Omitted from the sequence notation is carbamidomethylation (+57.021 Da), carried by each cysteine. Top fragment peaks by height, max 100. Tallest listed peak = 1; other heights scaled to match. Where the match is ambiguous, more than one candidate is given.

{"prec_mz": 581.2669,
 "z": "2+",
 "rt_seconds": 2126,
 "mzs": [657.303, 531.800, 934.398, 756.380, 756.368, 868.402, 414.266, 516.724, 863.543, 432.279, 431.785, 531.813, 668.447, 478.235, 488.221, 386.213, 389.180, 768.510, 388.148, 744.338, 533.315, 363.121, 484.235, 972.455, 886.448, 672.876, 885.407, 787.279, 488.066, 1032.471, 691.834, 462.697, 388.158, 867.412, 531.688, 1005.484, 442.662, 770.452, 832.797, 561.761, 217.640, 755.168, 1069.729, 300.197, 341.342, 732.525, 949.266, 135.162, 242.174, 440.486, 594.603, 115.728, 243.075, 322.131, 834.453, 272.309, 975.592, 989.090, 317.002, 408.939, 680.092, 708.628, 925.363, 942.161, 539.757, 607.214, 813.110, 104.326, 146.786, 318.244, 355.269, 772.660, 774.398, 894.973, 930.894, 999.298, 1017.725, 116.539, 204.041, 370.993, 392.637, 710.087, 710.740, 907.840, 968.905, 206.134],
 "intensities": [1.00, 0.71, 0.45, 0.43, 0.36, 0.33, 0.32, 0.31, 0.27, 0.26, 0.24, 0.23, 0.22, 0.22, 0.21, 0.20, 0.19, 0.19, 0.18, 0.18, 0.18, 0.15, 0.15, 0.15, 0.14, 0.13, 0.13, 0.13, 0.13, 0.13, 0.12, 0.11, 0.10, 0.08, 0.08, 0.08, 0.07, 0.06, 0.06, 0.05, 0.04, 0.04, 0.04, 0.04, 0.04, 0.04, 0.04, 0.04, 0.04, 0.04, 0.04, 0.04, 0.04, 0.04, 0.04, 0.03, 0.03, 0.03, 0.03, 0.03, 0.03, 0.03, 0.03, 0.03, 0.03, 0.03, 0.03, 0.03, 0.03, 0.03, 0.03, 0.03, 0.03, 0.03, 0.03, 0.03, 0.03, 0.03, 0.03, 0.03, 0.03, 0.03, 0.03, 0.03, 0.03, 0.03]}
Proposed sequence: EFEVY(ph)GPIK
ID confidence: 99%
Mods: phosphorylation on Y5; Monoisotopic mass: 1160.5155 Da; Precursor mass error: +3.2 ppm; Share of listed intensity explained: 26%; Backbone bonds with an ion: 5 of 8; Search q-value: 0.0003; Protein match: U1 small nuclear ribonucleoprotein 70 kDa (SNRNP70, P08621); Residues: 122-130; Precursor neutral mass: 1160.519 Da
Fragment annotation: y4 (414.266) | y5 (657.303) | y6 (756.368) | y7 (885.407) | y8 (1032.471) | y7-18 (867.412) | y7-17 (868.402) | b3-18 (388.148) | b6-18 (787.279)

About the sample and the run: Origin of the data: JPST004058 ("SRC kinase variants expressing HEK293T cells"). This sample is of Homo sapiens origin. The sample: strain: HEK293T; material: cell lysate; extract: TiO2 phosphopeptide enrichment. Enzymatic digestion was performed using trypsin.